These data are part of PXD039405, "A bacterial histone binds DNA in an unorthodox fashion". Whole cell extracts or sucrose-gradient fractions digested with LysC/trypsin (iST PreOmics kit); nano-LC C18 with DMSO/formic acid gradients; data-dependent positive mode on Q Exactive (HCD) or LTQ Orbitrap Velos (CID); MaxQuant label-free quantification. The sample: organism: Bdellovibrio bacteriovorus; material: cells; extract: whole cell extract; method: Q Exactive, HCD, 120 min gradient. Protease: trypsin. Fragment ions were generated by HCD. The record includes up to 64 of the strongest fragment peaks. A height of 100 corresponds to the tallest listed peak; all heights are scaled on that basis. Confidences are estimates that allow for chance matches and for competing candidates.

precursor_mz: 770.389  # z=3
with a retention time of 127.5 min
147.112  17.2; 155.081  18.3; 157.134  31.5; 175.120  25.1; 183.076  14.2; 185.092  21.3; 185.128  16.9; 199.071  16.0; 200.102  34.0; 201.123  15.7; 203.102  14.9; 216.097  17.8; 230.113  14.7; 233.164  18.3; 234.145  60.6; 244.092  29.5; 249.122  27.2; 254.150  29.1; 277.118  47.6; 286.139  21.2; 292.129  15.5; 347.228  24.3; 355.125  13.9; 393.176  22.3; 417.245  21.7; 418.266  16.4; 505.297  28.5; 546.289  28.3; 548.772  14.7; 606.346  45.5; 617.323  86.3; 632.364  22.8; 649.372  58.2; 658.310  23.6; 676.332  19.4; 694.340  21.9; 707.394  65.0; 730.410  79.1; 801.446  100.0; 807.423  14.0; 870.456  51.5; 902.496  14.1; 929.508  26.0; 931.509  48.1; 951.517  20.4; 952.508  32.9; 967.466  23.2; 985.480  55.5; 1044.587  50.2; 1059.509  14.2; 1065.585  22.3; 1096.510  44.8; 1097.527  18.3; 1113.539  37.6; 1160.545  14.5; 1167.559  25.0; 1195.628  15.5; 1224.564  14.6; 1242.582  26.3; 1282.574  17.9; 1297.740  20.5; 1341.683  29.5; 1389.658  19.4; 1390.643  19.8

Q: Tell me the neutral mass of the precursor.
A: Take the m/z, subtract 1.00728, multiply what remains by 3, and you get 2308.145 Da.

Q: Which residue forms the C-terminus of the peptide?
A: Lysine (K)

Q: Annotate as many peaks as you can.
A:
y1 147.112
b2-H2O 185.092
y4-NH3(2+) 201.123
b2 203.102
y2 234.145
b3-H2O 286.139
y3 347.228
internal TYQ 393.176
y4 418.266
y5 505.297
y6 606.346
b6-H2O 676.332
b6 694.340
y7 707.394
b7 807.423
y8 870.456
b8-H2O 902.496
y9-H2O 967.466
y9 985.480
y10-NH3 1096.510
y10 1113.539
y11-H2O 1224.564
y11 1242.582
y12 1389.658

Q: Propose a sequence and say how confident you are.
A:
- TTTYQVLLFEQDYTTSAISK, probability 0.99
Likely also present: AIYFHSTFEADTQAIAELER, charge 3, m/z 771.38; its peaks: y1 175.120, b2 185.128, y3 417.245, y4 546.289, y5 617.323, y6 730.410, y7 801.446, y8 929.508, b11 1282.574